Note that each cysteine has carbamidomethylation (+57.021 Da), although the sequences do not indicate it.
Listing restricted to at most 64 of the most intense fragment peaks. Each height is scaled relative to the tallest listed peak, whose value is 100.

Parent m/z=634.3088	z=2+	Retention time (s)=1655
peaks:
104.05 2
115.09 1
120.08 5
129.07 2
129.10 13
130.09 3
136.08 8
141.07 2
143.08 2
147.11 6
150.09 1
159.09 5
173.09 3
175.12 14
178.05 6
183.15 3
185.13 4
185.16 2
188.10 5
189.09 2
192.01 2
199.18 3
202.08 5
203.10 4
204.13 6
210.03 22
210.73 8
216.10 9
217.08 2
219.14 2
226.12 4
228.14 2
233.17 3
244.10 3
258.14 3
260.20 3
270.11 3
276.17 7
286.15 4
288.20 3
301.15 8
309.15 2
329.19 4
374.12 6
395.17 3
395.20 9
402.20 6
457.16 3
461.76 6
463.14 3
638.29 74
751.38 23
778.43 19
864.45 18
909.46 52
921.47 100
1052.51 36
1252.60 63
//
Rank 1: NTMGLIGGEGYR
How sure: near certain
Modifications: none | Error: +0.3 ppm | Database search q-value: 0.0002 | From protein: Uncharacterized protein (CHLRE_03g195200v5, A8IWN6) | Protein positions: 102-113 | Stretches of unproven order: N1-T2, G7-E9, G10-Y11
Assigned peaks:
* 175.12 = y1
* 395.20 = y3
* 638.29 = y6
* 751.38 = y7
* 864.45 = y8
* 921.47 = y9
* 1052.51 = y10
* 216.10 = b2
* 188.10 = a2
* 104.05 = imm. M
* 136.08 = imm. Y

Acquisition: This sample is of Chlamydomonas reinhardtii origin. The sample: material: cells, membrane-enriched pellet; treatment: UV-B; time: 16 h; medium: High Salt Medium. Enzyme used for proteolysis: trypsin. Source instrument: Q Exactive HF.